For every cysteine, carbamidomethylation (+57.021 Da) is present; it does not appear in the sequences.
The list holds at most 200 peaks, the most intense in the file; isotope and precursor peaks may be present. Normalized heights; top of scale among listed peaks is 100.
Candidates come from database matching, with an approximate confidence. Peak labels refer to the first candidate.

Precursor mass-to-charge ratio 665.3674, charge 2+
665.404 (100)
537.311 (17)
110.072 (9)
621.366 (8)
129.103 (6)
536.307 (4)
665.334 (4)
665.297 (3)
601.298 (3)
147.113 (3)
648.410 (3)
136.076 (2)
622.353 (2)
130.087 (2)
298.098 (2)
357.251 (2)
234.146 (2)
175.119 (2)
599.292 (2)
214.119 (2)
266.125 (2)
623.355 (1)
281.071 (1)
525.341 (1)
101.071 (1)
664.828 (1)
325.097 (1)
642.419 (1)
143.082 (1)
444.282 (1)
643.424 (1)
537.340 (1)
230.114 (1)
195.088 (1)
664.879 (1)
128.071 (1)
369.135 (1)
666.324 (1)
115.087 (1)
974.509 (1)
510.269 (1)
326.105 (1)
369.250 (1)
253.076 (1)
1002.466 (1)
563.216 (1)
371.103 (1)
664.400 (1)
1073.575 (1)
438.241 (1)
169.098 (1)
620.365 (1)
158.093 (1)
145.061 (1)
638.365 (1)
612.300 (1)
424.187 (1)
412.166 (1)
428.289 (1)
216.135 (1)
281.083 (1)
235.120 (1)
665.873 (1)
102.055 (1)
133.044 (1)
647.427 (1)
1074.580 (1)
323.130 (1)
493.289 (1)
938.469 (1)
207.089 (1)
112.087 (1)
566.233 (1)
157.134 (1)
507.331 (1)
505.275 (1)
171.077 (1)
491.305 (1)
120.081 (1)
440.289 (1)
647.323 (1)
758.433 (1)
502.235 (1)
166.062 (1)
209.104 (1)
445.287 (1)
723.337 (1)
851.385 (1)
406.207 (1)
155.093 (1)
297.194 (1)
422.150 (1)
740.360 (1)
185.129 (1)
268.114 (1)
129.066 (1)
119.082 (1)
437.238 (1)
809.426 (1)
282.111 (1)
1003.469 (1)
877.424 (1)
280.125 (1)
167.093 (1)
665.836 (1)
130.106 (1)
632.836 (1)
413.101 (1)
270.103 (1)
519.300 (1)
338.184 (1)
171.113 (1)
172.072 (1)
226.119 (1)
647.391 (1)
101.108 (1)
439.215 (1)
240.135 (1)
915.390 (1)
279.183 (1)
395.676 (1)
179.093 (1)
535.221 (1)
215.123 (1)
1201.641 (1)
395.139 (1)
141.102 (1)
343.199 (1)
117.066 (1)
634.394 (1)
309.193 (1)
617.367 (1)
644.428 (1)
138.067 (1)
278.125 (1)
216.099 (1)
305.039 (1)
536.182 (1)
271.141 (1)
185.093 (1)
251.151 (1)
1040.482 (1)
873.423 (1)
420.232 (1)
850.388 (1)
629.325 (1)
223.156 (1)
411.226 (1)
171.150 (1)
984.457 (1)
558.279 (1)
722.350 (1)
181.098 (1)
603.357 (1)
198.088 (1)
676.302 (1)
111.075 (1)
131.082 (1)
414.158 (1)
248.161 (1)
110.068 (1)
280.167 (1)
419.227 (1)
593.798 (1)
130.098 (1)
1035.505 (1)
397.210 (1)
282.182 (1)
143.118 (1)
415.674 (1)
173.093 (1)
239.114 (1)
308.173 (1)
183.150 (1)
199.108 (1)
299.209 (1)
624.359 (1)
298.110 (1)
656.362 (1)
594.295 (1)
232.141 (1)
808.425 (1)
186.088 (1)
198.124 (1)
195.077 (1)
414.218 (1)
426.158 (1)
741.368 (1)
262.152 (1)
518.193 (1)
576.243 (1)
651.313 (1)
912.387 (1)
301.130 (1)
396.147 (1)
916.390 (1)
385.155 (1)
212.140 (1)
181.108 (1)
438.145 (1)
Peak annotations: 101.07 (immonium Q) | 101.11 (a1) | 102.06 (immonium E) | 110.07 (immonium H) | 111.08 (immonium H isotope) | 112.09 (immonium R-NH3) | 136.08 (immonium Y) | 158.09 (y1-NH3) | 175.12 (y1) | 240.14 (b2-NH3) | 338.18 (y2) | 438.24 (b8-H2O++) | 656.36 (p-H2O++) | 758.43 (y6) | 974.51 (y8) | 1073.58 (y9) | 1074.58 (y9 isotope) | 1201.64 (y10)
Match: KQVSEHIAVYR
ID confidence: firm, 98%
Monoisotopic mass: 1328.7201 Da; Share of listed intensity explained: 8%; Bonds covered: 6 of 10; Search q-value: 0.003; From protein: Selenoprotein P (Selenop, P70274); Order taken from the database: S4-E5, H6-V9

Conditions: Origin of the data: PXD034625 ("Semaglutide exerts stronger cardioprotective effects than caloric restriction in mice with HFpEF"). The sample was sourced from Mus musculus. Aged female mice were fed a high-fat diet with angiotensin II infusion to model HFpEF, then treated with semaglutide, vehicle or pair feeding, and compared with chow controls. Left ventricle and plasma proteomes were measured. The sample: material: blood plasma. Proteolysis was carried out with trypsin. The fragments were produced by HCD.